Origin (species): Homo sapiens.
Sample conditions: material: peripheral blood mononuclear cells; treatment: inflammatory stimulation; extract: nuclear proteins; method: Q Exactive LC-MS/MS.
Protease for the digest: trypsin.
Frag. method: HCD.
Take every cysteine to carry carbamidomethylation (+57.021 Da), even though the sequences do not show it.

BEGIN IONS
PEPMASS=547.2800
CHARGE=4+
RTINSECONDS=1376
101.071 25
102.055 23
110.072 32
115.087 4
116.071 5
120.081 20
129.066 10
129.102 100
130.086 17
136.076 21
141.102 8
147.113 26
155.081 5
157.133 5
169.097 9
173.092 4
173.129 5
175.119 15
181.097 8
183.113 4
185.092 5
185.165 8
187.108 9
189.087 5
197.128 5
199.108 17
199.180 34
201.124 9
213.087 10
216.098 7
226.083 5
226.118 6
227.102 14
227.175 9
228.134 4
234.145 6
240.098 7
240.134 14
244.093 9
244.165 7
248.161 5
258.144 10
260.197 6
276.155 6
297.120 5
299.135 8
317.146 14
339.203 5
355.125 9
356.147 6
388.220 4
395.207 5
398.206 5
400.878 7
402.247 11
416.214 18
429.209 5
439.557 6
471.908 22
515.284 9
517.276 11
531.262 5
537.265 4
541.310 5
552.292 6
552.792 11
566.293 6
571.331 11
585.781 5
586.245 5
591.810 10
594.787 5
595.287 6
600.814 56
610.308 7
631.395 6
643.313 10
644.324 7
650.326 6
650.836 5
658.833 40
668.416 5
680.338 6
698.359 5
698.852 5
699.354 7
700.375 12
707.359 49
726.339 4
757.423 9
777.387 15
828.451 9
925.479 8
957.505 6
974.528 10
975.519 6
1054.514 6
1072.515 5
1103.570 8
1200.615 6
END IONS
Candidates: {"TSQVVEQDVPEEVDRAKEK": "high, 99%"}
Backbone bonds with an ion: 11 of 18; Observed mass: 2185.091 Da
What each peak is: y1-H2O (129.102), y10++ (600.814), y1 (147.113), immonium Q (101.071), immonium E (102.055), b4 (416.214), y1-NH3 (130.086), b3 (317.146), y2-H2O (258.144), y8 (974.528), y10-H2O++ (591.810), b5 (515.284), y7-NH3 (828.451), y9 (1103.570), b3-H2O (299.135), b6 (644.324), y10+++ (400.878), y12-NH3++ (699.354), y8-NH3 (957.505), y9++ (552.292), y5 (631.395), y2 (276.155), y10 (1200.615), int(PEE) (356.147), y12-H2O++ (698.852), b2 (189.087), b4-H2O (398.206), int(PEEVDR) (726.339), a4 (388.220)